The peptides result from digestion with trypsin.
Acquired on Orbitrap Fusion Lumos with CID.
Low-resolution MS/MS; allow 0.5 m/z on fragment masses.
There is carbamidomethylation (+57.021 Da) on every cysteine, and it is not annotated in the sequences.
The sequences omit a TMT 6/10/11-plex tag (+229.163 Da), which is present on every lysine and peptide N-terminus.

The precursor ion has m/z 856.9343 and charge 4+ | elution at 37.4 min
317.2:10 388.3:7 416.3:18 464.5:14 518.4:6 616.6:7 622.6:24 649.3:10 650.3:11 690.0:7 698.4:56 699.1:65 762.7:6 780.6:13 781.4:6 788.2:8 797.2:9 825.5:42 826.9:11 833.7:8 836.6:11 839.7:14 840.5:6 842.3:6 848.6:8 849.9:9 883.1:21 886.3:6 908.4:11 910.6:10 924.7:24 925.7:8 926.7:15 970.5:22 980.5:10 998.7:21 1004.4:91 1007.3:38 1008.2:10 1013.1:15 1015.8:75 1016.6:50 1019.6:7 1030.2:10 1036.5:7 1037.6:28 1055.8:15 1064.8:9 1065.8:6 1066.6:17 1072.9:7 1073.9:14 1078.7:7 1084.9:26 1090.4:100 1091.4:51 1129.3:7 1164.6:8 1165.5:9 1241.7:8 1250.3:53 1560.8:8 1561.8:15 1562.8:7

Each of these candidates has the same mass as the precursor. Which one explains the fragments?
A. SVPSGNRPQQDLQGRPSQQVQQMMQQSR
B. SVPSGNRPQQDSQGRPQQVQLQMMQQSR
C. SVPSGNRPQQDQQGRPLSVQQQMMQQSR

The answer is C, SVPSGNRPQQDQQGRPLSVQQQMMQQSR.

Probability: 99%
Interpreted peaks: y17 2+ at 1015.8, b11 2+ at 698.4, b15 3+ at 622.6, b2 at 416.3, b7 2+ at 464.5, y6 at 780.6, y7 at 908.4, b13 2+ at 826.9, y5 at 649.3, b1 at 317.2, b7-NH3 at 910.6, y14-H2O 2+ at 849.9, b20 3+ at 797.2, y9 at 1164.6, y13 at 1560.8, y21 3+ at 833.7, a2 at 388.3, y8-NH3 at 1019.6, y8 at 1036.5, y4 at 518.4, b12 2+ at 762.7, y6 M+1 at 781.4